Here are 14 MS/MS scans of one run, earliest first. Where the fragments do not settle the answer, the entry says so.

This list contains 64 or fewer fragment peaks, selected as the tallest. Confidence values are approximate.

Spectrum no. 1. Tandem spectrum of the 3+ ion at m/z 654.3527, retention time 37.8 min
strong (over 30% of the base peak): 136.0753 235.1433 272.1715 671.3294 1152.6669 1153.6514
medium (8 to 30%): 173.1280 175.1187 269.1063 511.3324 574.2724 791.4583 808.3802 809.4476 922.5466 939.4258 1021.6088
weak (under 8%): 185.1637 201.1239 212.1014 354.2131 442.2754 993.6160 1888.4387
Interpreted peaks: 173.1280 is SI-CO internal | 175.1187 is y1 | 201.1239 is SI internal | 212.1014 is PGG internal | 269.1063 is MH internal | 511.3324 is b5 | 574.2724 is y5 | 671.3294 is y6 | 791.4583 is b9-H2O | 808.3802 is y7 | 809.4476 is b9 | 922.5466 is b10 | 939.4258 is y8 | 993.6160 is a11 | 1021.6088 is b11 | 1152.6669 is b12
Ranking:
1. RVAALPGGSIVMHPGPMNR at M+1, probability 85%

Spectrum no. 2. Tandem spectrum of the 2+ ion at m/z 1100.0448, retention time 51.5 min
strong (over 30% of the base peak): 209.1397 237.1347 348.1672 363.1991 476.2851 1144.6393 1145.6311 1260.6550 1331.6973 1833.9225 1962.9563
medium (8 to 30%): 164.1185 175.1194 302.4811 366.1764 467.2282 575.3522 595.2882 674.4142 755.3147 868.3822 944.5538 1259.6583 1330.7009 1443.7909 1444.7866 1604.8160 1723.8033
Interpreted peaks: no assignments
Ranking: no confident match

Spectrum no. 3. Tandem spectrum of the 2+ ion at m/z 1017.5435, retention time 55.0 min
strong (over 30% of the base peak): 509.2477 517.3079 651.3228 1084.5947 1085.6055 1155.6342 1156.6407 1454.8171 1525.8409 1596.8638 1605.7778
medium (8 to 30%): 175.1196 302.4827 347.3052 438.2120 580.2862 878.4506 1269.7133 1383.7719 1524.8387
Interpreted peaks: 175.1196 is y1 | 438.2120 is b4 | 509.2477 is b5 | 517.3079 is y5 | 580.2862 is b6 | 651.3228 is b7 | 878.4506 is b9 | 1085.6055 is y10 | 1156.6407 is y11 | 1269.7133 is y12 | 1383.7719 is y13 | 1454.8171 is y14 | 1525.8409 is y15 | 1596.8638 is y16
Ranking:
1. ATQHAAANLAP[+15.9949]LEVNAVTAR, probability 35%

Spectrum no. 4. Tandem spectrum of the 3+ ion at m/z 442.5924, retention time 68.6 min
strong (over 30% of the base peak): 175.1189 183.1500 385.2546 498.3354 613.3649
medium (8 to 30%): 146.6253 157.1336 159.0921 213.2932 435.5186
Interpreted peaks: 175.1189 is y1 | 385.2546 is y3 | 498.3354 is y4 | 613.3649 is y5
Ranking:
1. LSNAAAALDLPLR at M+1, probability 90%

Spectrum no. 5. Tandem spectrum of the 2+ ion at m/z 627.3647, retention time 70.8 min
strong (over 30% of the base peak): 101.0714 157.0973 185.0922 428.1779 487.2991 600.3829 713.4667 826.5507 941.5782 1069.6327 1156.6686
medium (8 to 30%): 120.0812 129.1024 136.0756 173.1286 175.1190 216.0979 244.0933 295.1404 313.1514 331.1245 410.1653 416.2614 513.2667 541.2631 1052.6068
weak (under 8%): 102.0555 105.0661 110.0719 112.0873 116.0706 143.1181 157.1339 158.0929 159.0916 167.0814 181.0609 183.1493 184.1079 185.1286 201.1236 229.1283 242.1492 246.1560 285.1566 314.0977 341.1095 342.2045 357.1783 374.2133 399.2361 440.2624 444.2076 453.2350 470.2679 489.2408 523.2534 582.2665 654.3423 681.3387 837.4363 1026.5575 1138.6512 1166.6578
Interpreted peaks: 101.0714 is Q immonium | 112.0873 is R-NH3 immonium | 157.0973 is a2 | 157.1339 is LA-CO internal | 158.0929 is y1-NH3 | 167.0814 is b2-H2O | 175.1190 is y1 | 185.0922 is b2 | 185.1286 is LA internal | 216.0979 is SQ internal | 229.1283 is y2-NH3 | 242.1492 is LAG internal | 244.0933 is QD internal | 246.1560 is y2 | 285.1566 is a3 | 295.1404 is b3-H2O | 313.1514 is b3 | 331.1245 is SQD internal | 342.2045 is DIL internal | 357.1783 is QDI internal | 399.2361 is y4-NH3 | 410.1653 is b4-H2O | 416.2614 is y4 | 428.1779 is b4 | 444.2076 is SQDI internal | 470.2679 is y5-NH3 | 487.2991 is y5 | 513.2667 is a5 | 523.2534 is b5-H2O | 541.2631 is b5 | 600.3829 is y6 | 654.3423 is b6 | 713.4667 is y7 | 826.5507 is y8 | 941.5782 is y9 | 1052.6068 is y10-NH3 | 1069.6327 is y10 | 1138.6512 is y11-H2O | 1156.6686 is y11
Ranking:
1. PSQDILLAGLAR, probability 99%

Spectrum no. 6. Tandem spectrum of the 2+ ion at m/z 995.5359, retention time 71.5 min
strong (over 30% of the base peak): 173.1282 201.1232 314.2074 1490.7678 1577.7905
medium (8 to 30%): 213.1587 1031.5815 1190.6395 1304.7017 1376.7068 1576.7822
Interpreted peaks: 173.1282 is a2 | 201.1232 is b2 | 213.1587 is VL internal | 314.2074 is b3 | 1031.5815 is y11 | 1576.7822 is y18 | 1577.7905 is y18 iso1
Ranking:
1. TVLVSGGADSASGALVSAASLR at M+1, probability 60%

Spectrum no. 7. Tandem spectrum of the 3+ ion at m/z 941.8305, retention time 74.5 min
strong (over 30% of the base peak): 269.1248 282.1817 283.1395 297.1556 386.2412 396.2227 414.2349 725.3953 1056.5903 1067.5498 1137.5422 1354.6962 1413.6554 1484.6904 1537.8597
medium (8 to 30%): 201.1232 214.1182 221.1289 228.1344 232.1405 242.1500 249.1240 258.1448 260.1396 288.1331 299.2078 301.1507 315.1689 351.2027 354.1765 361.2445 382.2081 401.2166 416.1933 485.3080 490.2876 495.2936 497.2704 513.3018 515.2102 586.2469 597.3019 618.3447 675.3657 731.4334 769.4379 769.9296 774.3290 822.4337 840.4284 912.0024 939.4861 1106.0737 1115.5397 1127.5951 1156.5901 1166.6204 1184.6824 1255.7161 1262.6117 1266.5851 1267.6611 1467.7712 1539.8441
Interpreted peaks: 214.1182 is GGV internal | 228.1344 is LGG internal | 258.1448 is SLG internal | 282.1817 is b3-H2O | 283.1395 is PAN internal | 315.1689 is AKD internal | 354.1765 is PANA internal | 361.2445 is y3 | 386.2412 is a5 | 396.2227 is b5-H2O | 414.2349 is b5 | 485.3080 is a6 | 490.2876 is y4 | 495.2936 is b6-H2O | 513.3018 is b6 | 597.3019 is PANAKD internal | 618.3447 is y5 | 731.4334 is y6 | 769.4379 is y14++ | 912.0024 is y17++ | 1056.5903 is y9 | 1184.6824 is y10 | 1255.7161 is y11 | 1537.8597 is y14
Ranking:
1. VSLGGVTSANN[+0.9840]GLDPANAKDPILQETIK, probability 75%
2. VSLGGVTSAN[+0.9840]NGLDPANAKDPILQETIK, probability 10%

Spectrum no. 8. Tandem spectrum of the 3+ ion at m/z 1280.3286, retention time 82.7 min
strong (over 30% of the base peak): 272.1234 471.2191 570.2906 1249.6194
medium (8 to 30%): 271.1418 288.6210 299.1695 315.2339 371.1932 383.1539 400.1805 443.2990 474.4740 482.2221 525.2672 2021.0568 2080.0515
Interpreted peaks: 271.1418 is b3 | 272.1234 is AEA internal | 299.1695 is AIGG internal | 371.1932 is AEAV internal | 383.1539 is b4-NH3 | 400.1805 is b4 | 443.2990 is y4 | 471.2191 is b5 | 525.2672 is PVADAA internal | 570.2906 is b6 | 1249.6194 is y11
Ranking:
1. AQAEAVPASAPVADAAGPAIGGGLDALFVPHDENVDAKPK at M+2, probability 60%

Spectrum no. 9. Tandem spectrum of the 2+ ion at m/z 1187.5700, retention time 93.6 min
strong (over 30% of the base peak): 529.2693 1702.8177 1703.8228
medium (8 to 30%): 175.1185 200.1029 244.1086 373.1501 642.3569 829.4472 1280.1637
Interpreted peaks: 175.1185 is y1 | 200.1029 is b2 | 244.1086 is GW internal | 373.1501 is GWE internal | 529.2693 is y5 | 642.3569 is y6 | 1702.8177 is y15 | 1703.8228 is y15 iso1
Ranking:
1. AQGWEVPDSQSNFVWLPAGER at M+1, probability 90%

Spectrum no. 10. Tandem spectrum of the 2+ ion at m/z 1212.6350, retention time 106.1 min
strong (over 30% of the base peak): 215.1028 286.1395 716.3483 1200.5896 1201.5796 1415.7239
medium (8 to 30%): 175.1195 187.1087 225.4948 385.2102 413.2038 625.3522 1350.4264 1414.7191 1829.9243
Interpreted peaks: 187.1087 is a2 | 215.1028 is b2 | 286.1395 is b3 | 385.2102 is b4 | 413.2038 is PLSD internal | 716.3483 is y6 | 1200.5896 is y11 | 1414.7191 is y13 | 1415.7239 is y13 iso1
Ranking:
1. DVAVPLSDLVTLPQSATPDDIEK at M+1, probability 90%

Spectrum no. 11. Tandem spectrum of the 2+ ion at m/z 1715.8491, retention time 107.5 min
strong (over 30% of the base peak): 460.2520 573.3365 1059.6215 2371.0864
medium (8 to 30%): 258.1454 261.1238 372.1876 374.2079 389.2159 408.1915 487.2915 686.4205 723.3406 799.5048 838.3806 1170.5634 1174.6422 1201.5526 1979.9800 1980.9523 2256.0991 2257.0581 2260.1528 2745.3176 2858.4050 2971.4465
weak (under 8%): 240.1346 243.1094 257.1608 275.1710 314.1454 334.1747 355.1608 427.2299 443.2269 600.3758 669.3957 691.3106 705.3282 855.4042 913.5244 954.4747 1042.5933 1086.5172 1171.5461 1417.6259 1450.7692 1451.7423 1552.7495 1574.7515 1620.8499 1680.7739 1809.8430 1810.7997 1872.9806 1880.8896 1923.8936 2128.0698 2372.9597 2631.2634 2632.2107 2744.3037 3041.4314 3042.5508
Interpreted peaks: 243.1094 is NQ internal | 257.1608 is y2-H2O | 258.1454 is y2-NH3 | 261.1238 is PY internal | 275.1710 is y2 | 314.1454 is ANQ internal | 334.1747 is b3 | 372.1876 is y3-NH3 | 374.2079 is PYI internal | 389.2159 is y3 | 408.1915 is PYF internal | 427.2299 is IANQ internal | 443.2269 is y4-NH3 | 460.2520 is y4 | 487.2915 is PYIL internal | 573.3365 is y5 | 600.3758 is PYILI internal | 669.3957 is y6-NH3 | 686.4205 is y6 | 691.3106 is b6-NH3 | 723.3406 is PYFVTD internal | 799.5048 is y7 | 838.3806 is b7-NH3 | 855.4042 is b7 | 954.4747 is b8 | 1042.5933 is y9-NH3 | 1059.6215 is y9 | 1170.5634 is b10 | 1174.6422 is y10 | 1450.7692 is y12 | 1552.7495 is b13 | 1620.8499 is y14 | 1680.7739 is b14 | 1809.8430 is b15 | 1880.8896 is b16 | 1979.9800 is b17 | 2256.0991 is b19 | 2260.1528 is y19 | 2371.0864 is b20 | 2744.3037 is b23 | 2745.3176 is b23 iso1
Ranking:
1. GYINPYFVTDPERQEAVFEDPYILIANQK at M+1, probability 90%

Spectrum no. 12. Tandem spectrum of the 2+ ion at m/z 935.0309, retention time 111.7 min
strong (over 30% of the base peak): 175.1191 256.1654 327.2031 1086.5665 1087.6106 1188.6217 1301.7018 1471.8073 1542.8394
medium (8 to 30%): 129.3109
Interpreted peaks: 175.1191 is y1 | 256.1654 is b3 | 327.2031 is b4 | 1086.5665 is y10
Ranking:
1. AALAAGLITDVVLDEGLAR at M+1, probability 60%

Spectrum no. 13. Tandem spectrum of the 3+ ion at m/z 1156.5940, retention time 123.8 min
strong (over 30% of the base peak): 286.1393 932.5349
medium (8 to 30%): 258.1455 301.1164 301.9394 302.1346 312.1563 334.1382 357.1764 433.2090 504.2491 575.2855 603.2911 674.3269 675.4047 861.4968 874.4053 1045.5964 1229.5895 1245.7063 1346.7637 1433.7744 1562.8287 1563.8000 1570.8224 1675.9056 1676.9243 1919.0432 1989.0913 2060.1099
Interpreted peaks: 258.1455 is a3 | 286.1393 is b3 | 302.1346 is AET internal | 433.2090 is b4 | 504.2491 is b5 | 575.2855 is b6 | 675.4047 is y6 | 861.4968 is y8 | 932.5349 is y9 | 1245.7063 is y12 | 1346.7637 is y13 | 1433.7744 is y14 | 1562.8287 is y15 | 1675.9056 is y16 | 1989.0913 is y19 | 2060.1099 is y20
Ranking:
1. DAVFAAETPDYVQAAEILESTEALASVTAVKEK at M+1, probability 90%

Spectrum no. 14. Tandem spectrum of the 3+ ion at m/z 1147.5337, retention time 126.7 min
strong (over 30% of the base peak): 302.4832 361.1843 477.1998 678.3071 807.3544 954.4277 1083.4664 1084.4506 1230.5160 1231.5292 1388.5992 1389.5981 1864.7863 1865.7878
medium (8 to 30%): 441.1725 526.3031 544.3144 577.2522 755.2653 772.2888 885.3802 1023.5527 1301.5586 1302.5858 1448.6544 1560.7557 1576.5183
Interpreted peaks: 361.1843 is y3 | 441.1725 is PDNN internal | 477.1998 is PSYE internal | 544.3144 is b5-H2O | 577.2522 is y5 | 678.3071 is y6 | 807.3544 is y7 | 954.4277 is y8 | 1083.4664 is y9 | 1230.5160 is y10 | 1231.5292 is y10 iso1 | 1301.5586 is y11 | 1388.5992 is y12 | 1389.5981 is y12 iso1 | 1864.7863 is y16 | 1865.7878 is y16 iso1
Ranking:
1. TLLSFLPDNNM[+15.9949]AELPSYESAFEFETTDADR at M+1, probability 90%

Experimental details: The sample was sourced from Microbacterium sp. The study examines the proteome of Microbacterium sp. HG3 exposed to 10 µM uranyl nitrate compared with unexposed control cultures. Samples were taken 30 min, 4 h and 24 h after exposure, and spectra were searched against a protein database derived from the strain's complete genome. Sample conditions: strain: HG3. Protein cleavage by trypsin. Measured on Q Exactive HF.